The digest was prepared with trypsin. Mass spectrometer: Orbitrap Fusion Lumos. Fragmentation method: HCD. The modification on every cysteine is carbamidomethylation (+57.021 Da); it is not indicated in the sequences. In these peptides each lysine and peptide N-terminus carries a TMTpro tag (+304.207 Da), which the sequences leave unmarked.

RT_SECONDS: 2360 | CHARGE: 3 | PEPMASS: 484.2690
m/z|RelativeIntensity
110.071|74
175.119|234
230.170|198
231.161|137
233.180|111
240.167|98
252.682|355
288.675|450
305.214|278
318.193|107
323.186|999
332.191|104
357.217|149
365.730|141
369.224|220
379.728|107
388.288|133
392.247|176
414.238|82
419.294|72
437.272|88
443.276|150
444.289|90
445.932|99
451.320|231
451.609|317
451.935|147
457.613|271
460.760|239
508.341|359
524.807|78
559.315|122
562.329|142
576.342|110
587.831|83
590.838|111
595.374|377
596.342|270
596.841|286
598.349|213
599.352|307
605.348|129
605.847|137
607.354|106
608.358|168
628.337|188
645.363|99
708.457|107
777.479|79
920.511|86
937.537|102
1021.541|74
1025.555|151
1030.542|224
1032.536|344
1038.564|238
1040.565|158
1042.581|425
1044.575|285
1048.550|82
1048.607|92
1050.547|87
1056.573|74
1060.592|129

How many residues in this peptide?
7 residues in total.

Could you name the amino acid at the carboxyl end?
Lysine, i.e. K.

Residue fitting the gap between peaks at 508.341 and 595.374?
The gap amounts to 87.033; the matching residue is serine (S) at residue mass 87.032.

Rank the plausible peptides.
  RDS(ph)LSGK (0.99)

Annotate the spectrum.
b1^2	231.161
b2^2	288.675
intact tag	305.214
b3-98^2	323.186
b4-98^2	379.728
y1	451.320
prec-98^3	451.609
y2	508.341
b2-17	559.315
b2	576.342
y3	595.374
b3-98	645.363
y4	708.457
y5-98	777.479

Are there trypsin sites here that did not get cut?
1, C-terminal to R1.

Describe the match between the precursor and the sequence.
Computed m/z 484.2685, giving +1.0 ppm error.